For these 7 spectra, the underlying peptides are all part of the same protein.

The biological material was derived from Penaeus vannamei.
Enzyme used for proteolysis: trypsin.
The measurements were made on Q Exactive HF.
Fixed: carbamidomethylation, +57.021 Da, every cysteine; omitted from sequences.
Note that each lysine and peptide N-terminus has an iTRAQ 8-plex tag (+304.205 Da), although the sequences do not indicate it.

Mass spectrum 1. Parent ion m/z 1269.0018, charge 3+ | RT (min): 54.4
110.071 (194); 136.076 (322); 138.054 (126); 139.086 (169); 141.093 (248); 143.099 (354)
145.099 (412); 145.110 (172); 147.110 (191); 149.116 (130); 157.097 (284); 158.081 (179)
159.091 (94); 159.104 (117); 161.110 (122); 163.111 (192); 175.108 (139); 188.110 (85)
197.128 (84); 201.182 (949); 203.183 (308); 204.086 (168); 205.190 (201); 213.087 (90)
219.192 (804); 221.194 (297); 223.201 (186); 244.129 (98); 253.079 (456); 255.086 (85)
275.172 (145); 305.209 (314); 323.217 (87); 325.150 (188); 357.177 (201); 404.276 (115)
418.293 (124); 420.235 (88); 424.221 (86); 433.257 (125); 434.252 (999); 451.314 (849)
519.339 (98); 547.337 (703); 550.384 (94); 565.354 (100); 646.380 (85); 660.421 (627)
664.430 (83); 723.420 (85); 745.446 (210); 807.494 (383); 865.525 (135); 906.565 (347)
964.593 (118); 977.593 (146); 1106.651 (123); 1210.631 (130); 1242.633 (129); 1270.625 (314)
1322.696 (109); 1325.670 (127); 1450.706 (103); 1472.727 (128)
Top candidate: EIIFVAETDSNDVYKFDMDVSNNVK (almost certain)
Peak annotations: y1+ +K at 451.31; y2+ +V at 550.38; y3+ +N at 664.43; y5++ +SN at 433.26; y8+ +MDV at 1210.63; y9+ +D at 1325.67; y10+ +F at 1472.73; b1+ +E at 434.25; b2+ +I at 547.34; b3+ +I at 660.42; b4+ +F at 807.49; b5+ +V at 906.57; b6+ +A at 977.59; b7+ +E at 1106.65; b9+ +TD at 1322.70; a2+ at 519.34; imm Y at 136.08; whole tag at 305.21

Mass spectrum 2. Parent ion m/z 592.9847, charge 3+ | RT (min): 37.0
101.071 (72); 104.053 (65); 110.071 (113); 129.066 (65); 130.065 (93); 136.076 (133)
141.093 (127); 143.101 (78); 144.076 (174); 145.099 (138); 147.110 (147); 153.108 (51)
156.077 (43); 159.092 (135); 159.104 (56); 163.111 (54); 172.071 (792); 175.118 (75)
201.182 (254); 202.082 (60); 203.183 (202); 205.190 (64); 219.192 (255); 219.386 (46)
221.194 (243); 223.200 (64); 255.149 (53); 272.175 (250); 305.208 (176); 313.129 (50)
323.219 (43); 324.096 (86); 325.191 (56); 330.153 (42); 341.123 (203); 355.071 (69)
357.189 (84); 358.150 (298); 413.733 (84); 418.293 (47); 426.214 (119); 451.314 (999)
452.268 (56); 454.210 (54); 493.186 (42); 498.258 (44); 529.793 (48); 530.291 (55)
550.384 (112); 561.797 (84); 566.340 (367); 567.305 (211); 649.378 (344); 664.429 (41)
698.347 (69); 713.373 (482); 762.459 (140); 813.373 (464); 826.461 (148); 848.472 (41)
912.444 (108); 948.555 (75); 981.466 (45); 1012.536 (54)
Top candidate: FDMDVSNNVK (almost certain)
Peak annotations: y1+ +K at 451.31; y2+ +V at 550.38; y3+ +N at 664.43; b2+ +FD at 567.31; b3+ +M at 698.35; b4+ +D at 813.37; b5+ +V at 912.44; y5-NH3+ at 848.47; b6-H2O+ at 981.47; imm M at 104.05

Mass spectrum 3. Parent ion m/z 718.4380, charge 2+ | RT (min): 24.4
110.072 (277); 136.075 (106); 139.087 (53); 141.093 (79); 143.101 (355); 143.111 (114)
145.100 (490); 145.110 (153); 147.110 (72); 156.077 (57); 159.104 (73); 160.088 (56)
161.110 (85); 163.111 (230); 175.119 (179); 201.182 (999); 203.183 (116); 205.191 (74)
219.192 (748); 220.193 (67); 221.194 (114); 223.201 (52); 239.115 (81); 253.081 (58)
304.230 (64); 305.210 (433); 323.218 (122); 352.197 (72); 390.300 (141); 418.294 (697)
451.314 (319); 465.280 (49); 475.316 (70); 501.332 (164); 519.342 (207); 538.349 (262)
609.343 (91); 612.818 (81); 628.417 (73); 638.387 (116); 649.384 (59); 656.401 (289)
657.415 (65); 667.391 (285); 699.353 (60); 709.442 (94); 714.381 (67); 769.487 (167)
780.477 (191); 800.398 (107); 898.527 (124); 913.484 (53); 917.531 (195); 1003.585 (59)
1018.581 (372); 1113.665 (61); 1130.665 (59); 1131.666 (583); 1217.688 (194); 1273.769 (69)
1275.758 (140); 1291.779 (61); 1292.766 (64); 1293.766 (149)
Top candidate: ITHIESK (almost certain)
Peak annotations: y1+ +K at 451.31; y2+ +S at 538.35; y3+ +E at 667.39; y4+ +I at 780.48; y5+ +H at 917.53; y6+ +T at 1018.58; b1+ +I at 418.29; b2+ +T at 519.34; b3+ +H at 656.40; b4+ +I at 769.49; b5+ +E at 898.53; y3-H2O+ at 649.38; b2-H2O+ at 501.33; b3-H2O+ at 638.39; a1+ at 390.30; int(THI) at 352.20; imm H at 110.07; whole tag at 305.21

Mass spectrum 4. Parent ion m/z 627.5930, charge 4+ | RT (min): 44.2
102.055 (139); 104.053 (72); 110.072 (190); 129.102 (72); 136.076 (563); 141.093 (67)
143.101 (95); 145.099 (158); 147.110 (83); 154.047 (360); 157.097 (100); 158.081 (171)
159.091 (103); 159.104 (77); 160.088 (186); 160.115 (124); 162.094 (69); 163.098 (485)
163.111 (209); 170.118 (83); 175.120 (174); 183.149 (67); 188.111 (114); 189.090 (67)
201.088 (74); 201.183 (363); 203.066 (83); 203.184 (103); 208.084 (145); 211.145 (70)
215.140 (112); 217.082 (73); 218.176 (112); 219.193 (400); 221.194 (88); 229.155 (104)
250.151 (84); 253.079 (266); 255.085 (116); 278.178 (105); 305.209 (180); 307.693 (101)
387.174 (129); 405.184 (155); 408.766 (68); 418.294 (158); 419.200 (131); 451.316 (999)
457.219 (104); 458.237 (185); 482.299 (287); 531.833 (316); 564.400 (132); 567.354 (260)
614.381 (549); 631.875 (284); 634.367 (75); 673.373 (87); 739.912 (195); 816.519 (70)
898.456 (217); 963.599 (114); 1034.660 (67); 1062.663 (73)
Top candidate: REIIFVAETDSNDVYK (almost certain)
Peak annotations: y1+ +K at 451.32; y2+ +Y at 614.38; y2++ at 307.69; b4+ at 816.52; b4++ at 408.77; b5+ +F at 963.60; b5++ at 482.30; b6+ +V at 1062.66; b6++ at 531.83; b7++ +A at 567.35; b8++ +E at 631.88; b10++ +TD at 739.91; a6+ at 1034.66; imm E at 102.06; imm Y at 136.08

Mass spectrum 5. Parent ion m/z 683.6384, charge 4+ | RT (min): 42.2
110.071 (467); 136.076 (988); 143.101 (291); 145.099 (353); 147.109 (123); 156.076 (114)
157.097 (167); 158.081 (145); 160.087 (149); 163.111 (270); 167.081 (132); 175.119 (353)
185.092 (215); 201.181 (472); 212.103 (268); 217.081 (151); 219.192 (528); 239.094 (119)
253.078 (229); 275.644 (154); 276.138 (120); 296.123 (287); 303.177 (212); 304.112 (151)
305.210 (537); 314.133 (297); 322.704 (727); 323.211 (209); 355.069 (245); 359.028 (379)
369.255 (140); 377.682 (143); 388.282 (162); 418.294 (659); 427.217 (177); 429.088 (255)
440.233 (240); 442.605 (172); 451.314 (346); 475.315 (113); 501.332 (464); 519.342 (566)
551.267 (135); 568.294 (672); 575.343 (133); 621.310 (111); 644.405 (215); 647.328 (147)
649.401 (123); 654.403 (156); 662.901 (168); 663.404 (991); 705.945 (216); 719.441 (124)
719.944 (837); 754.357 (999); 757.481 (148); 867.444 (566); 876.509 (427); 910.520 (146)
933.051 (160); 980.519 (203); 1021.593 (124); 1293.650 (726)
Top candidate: LTYPNKLPSELLADQHQR (almost certain)
Peak annotations: y1+ +R at 175.12; y2+ +Q at 303.18; y3+ +H at 440.23; y4+ +Q at 568.29; y6+ +AD at 754.36; y6++ at 377.68; y7+ +L at 867.44; y8+ +L at 980.52; y11+ +PSE at 1293.65; y11++ at 647.33; b1+ +L at 418.29; b2+ +T at 519.34; b6++ at 663.40; b7++ +L at 719.94; b10++ +PSE at 876.51; b11++ +L at 933.05; y4-NH3+ at 551.27; y4-NH3++ at 276.14; b2-H2O+ at 501.33; int(PS-CO) at 157.10; int(PS-H2O) at 167.08; int(PS) at 185.09; int(PN) at 212.10; int(SE) at 217.08; int(PSE-H2O) at 296.12; int(PSE) at 314.13; int(LPSE) at 427.22; int(PNK) at 644.41; int(PNKL) at 757.48; imm H at 110.07; imm Y at 136.08; whole tag at 305.21

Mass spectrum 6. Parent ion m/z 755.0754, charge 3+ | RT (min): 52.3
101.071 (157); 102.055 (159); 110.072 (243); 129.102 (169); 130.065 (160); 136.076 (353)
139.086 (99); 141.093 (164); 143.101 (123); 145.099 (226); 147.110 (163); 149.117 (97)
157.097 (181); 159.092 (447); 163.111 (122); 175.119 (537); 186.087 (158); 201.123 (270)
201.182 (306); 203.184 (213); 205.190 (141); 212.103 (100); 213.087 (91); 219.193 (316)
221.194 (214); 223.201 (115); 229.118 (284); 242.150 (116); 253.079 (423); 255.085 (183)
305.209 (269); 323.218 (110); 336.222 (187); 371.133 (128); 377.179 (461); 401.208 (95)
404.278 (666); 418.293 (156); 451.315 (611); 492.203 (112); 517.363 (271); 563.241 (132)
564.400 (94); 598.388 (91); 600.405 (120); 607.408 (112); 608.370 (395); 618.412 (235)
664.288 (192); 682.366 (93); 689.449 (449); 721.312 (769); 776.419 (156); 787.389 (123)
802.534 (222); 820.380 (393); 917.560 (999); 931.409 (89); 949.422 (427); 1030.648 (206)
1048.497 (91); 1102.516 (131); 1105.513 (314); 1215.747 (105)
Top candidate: VLTAIDIQGVEVGTADSDR (almost certain)
Peak annotations: y1+ +R at 175.12; y3+ +SD at 377.18; y4+ +D at 492.20; y5+ +A at 563.24; y6+ +T at 664.29; y7+ +G at 721.31; y8+ +V at 820.38; y9+ +E at 949.42; y10+ +V at 1048.50; y11+ +G at 1105.51; b1+ +V at 404.28; b2+ +L at 517.36; b3+ +T at 618.41; b4+ +A at 689.45; b5+ +I at 802.53; b6+ +D at 917.56; b7+ +I at 1030.65; y9-H2O+ at 931.41; b3-H2O+ at 600.41; int(GV-CO) at 129.10; int(GV) at 157.10; int(QG) at 186.09; int(ID-CO) at 201.12; int(ID) at 229.12; int(IQ) at 242.15; imm Q at 101.07; imm E at 102.06

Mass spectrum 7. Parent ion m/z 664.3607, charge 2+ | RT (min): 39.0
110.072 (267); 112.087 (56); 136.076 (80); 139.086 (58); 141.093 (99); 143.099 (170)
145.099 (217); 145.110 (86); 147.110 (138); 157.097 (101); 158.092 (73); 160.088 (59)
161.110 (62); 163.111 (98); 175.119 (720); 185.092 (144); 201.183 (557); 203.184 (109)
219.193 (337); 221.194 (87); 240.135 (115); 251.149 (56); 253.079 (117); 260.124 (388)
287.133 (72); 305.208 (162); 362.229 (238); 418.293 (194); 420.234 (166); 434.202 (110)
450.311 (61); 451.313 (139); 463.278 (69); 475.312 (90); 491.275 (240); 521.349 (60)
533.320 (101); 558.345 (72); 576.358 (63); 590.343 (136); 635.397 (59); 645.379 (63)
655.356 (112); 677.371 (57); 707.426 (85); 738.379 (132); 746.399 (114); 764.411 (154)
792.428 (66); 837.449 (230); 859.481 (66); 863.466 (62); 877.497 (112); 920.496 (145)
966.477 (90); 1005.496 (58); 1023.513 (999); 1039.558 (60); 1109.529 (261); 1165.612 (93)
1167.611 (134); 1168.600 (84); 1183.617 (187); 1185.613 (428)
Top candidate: GEVSSIFER (almost certain)
Peak annotations: y1+ +R at 175.12; y6+ at 738.38; y7+ +V at 837.45; y8+ +E at 966.48; b1+ +G at 362.23; b2+ +E at 491.28; b3+ +V at 590.34; b4+ +S at 677.37; b5+ +S at 764.41; b6+ +I at 877.50; y1-NH3+ at 158.09; y2-NH3+ at 287.13; y3-NH3+ at 434.20; b5-H2O+ at 746.40; b6-H2O+ at 859.48; a2+ at 463.28; parent-H2O++ at 655.36; imm R-NH3 at 112.09

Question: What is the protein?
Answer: Dolichyl-diphosphooligosaccharide--protein glycosyltransferase subunit 2 (C7M84_014726, A0A3R7QH39).

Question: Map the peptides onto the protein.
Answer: GEVSSIFER (200-208), VLTAIDIQGVEVGTADSDR (399-417), LTYPNKLPSELLADQHQR (426-443), ITHIESK (468-474), REIIFVAETDSNDVYK (475-490), EIIFVAETDSNDVYKFDMDVSNNVK (476-500), FDMDVSNNVK (491-500).

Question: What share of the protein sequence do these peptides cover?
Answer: The peptides include 79 of the 661 residues of the protein (12%).